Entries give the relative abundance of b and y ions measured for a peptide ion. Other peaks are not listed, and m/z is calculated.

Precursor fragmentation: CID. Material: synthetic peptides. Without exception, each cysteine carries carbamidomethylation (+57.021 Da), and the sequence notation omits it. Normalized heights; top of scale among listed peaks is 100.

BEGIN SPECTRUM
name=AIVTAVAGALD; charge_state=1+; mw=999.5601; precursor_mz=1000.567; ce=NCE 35
Peak m/z;Int. [%];Ion
456.282;2.0;b5
545.293;2.0;y6
555.350;6.0;b6
626.387;11.0;b7
683.409;15.0;b8
717.378;2.0;y8
754.446;99.0;b9
816.446;1.0;y9
867.530;100.0;b10
END SPECTRUM

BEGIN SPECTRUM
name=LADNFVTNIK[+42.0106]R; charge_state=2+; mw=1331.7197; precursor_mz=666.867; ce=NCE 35
Peak m/z;Int. [%];Ion
300.155;5.0;b3
337.203;1.0;y5^2+
345.224;35.0;y2
386.737;1.0;y6^2+
414.198;8.0;b4
458.309;20.0;y3
460.272;1.0;y7^2+
517.293;6.0;y8^2+
561.267;31.0;b5
572.352;46.0;y4
574.807;17.0;y9^2+
579.811;2.0;b10^2+
610.325;11.0;y10^2+
660.335;6.0;b6
673.399;100.0;y5
761.383;8.0;b7
772.468;100.0;y6
875.426;6.0;b8
919.536;26.0;y7
988.510;14.0;b9
1033.579;11.0;y8
1148.606;9.0;y9
1158.615;13.0;b10
1219.643;1.0;y10
END SPECTRUM

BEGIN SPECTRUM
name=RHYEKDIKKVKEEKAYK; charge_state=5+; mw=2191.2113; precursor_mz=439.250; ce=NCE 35
Peak m/z;Int. [%];Ion
147.113;2.0;y1
229.119;1.0;b3^2+
293.640;3.0;b4^2+
294.167;5.0;b2
299.168;1.0;y7^3+
314.831;1.0;b7^3+
319.679;5.0;y5^2+
357.688;17.0;b5^2+
374.889;8.0;y9^3+
381.213;5.0;y3
384.200;4.0;y6^2+
400.228;6.0;b9^3+
415.201;100.0;b6^2+
417.587;5.0;y10^3+
433.251;1.0;b10^3+
448.248;2.0;y7^2+
455.282;100.0;y11^3+
457.231;3.0;b3
471.743;9.0;b7^2+
475.949;13.0;b11^3+
493.624;4.0;y12^3+
497.782;13.0;y8^2+
509.308;6.0;y4
518.963;12.0;b12^3+
535.791;6.0;b8^2+
536.322;17.0;y13^3+
561.830;23.0;y9^2+
579.337;4.0;y14^3+
586.273;7.0;b4
599.838;2.0;b9^2+
604.676;3.0;b14^3+
625.877;4.0;y10^2+
628.355;3.0;b15^3+
633.691;5.0;y15^3+
638.351;2.0;y5
767.393;2.0;y6
829.395;1.0;b6
END SPECTRUM

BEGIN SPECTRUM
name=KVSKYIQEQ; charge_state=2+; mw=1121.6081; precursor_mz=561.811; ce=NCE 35
Peak m/z;Int. [%];Ion
228.171;10.0;b2
276.119;15.0;y2
315.203;7.0;b3
360.226;3.0;b6^2+
404.178;24.0;y3
404.714;10.0;y6^2+
424.255;8.0;b7^2+
443.298;25.0;b4
448.230;7.0;y7^2+
488.777;38.0;b8^2+
497.764;22.0;y8^2+
517.262;43.0;y4
606.361;18.0;b5
680.325;27.0;y5
719.445;62.0;b6
808.420;12.0;y6
847.504;63.0;b7
895.452;100.0;y7
976.546;85.0;b8
994.520;77.0;y8
END SPECTRUM

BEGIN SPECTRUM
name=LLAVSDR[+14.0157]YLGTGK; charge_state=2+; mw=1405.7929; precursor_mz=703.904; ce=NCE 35
Peak m/z;Int. [%];Ion
204.134;5.0;y2
227.175;15.0;b2
298.213;27.0;b3
305.182;12.0;y3
362.203;36.0;y4
385.232;5.0;b7^2+
397.281;9.0;b4
404.737;6.0;y7^2+
462.251;2.0;y8^2+
466.764;5.0;b8^2+
475.287;14.0;y5
484.313;5.0;b5
505.767;12.0;y9^2+
523.306;11.0;b9^2+
551.816;4.0;b10^2+
555.301;36.0;y10^2+
590.820;100.0;y11^2+
599.340;23.0;b6
602.340;10.0;b11^2+
638.351;34.0;y6
647.362;42.0;y12^2+
769.457;15.0;b7
808.468;71.0;y7
923.495;14.0;y8
932.520;23.0;b8
1010.527;67.0;y9
1045.604;83.0;b9
1102.625;25.0;b10
1109.595;20.0;y10
1180.632;42.0;y11
1203.673;35.0;b11
1260.695;23.0;b12
1293.716;1.0;y12
END SPECTRUM

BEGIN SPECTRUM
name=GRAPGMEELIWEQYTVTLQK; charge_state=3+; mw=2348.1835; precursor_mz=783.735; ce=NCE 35
Peak m/z;Int. [%];Ion
275.171;8.0;y2
285.167;3.0;b3
388.255;18.0;y3
414.687;1.0;b8^2+
439.241;2.0;b5
471.229;14.0;b9^2+
489.303;78.0;y4
490.774;24.0;y8^2+
527.771;24.0;b10^2+
555.295;5.0;y9^2+
570.282;7.0;b6
588.372;19.0;y5
620.811;17.0;b11^2+
648.335;28.0;y10^2+
685.332;42.0;b12^2+
689.419;37.0;y6
699.324;8.0;b7
704.877;13.0;y11^2+
749.361;51.0;b13^2+
761.419;11.0;y12^2+
825.940;9.0;y13^2+
828.367;7.0;b8
830.893;18.0;b14^2+
852.483;27.0;y7
881.417;16.0;b15^2+
890.462;7.0;y14^2+
930.951;100.0;b16^2+
941.451;12.0;b9
980.541;18.0;y8
981.475;68.0;b17^2+
984.493;9.0;y16^2+
1033.019;6.0;y17^2+
1038.017;18.0;b18^2+
1054.535;32.0;b10
1068.538;8.0;y18^2+
1102.046;48.0;b19^2+
1109.584;18.0;y9
1240.614;3.0;b11
1295.663;18.0;y10
1369.657;2.0;b12
1408.747;2.0;y11
END SPECTRUM